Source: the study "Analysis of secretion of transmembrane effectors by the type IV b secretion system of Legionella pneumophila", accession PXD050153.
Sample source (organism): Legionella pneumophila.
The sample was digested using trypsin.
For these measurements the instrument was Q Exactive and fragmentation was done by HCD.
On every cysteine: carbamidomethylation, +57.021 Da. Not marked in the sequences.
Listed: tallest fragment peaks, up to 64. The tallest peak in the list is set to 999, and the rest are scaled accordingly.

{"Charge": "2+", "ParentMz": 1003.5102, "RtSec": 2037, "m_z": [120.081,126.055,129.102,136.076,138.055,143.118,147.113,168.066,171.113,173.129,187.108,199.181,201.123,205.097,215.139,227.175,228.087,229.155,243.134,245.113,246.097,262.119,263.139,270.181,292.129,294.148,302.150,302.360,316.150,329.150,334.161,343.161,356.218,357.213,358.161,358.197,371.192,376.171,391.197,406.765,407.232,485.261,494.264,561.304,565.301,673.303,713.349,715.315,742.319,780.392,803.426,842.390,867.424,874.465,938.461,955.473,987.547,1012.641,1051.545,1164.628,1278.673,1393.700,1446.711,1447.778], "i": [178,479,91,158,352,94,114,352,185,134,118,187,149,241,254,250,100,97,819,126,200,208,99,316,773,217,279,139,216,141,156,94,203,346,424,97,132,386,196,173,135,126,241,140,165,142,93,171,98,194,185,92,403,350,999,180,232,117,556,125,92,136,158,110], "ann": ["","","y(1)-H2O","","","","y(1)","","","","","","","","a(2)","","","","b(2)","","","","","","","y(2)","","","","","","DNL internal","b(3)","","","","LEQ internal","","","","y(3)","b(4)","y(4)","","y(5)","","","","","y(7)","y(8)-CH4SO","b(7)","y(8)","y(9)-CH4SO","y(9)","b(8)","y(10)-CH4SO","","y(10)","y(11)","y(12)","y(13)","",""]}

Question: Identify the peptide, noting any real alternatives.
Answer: LELEQDNLIASSQASLM[+15.9949]K
Assignment confidence: 0.99
Also possible: n/a

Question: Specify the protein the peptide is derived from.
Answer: Type 4 apparatus protein DotZ (dotZ, Q5ZV91), residues 121 to 138.

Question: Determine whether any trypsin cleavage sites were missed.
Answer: No missed sites.